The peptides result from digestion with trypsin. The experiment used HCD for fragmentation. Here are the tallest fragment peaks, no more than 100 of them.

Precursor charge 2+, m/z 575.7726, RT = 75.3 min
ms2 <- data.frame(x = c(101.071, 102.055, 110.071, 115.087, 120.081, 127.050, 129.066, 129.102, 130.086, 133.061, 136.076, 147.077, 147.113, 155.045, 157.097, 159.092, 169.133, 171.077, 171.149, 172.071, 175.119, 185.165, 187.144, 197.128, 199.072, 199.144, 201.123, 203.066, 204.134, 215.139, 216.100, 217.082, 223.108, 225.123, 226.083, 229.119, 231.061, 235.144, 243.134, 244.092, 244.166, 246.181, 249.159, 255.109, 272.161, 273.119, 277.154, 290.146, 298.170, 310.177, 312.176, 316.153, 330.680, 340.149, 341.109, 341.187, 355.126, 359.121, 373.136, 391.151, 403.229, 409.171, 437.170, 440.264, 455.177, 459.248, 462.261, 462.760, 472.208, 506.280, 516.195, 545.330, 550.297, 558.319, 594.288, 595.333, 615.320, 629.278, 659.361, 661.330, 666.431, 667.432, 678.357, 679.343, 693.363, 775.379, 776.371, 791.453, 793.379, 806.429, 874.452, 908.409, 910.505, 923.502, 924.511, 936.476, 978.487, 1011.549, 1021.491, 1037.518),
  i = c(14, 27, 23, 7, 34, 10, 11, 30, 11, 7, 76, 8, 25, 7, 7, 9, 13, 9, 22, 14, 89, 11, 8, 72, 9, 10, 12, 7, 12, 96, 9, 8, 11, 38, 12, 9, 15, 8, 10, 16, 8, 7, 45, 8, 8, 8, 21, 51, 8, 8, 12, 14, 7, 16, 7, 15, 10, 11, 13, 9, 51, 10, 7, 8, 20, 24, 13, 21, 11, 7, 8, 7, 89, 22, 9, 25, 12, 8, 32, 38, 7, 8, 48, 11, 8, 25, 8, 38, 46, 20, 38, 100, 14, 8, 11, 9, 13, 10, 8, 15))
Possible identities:
1. ELDDQFIDR	near certain
Modified residues: none; Calculated monoisotopic mass: 1149.5302 Da; Error: +0.4 ppm; Cleavages seen: 8 of 8; Observed mass: 1149.531 Da
Peak annotations: {"y7": 908.409, "a2": 215.139, "y4": 550.297, "y1": 175.119, "y2": 290.146, "y3": 403.229, "y5": 678.357, "y6": 793.379, "y5-NH3": 661.330, "b2-H2O": 225.123, "imm. F": 120.081, "a1": 102.055, "y6-H2O": 775.379, "b4-H2O": 455.177, "internal DQ": 244.092, "b3-H2O": 340.149, "internal DD": 231.061, "imm. Q": 101.071, "internal LD-CO": 201.123, "internal DDQ": 359.121, "b2": 243.134, "internal LD": 229.119, "internal DQ-CO": 216.100, "y8": 1021.491, "y2-NH3": 273.119, "internal DD-CO": 203.066, "y5-H2O^2": 330.680}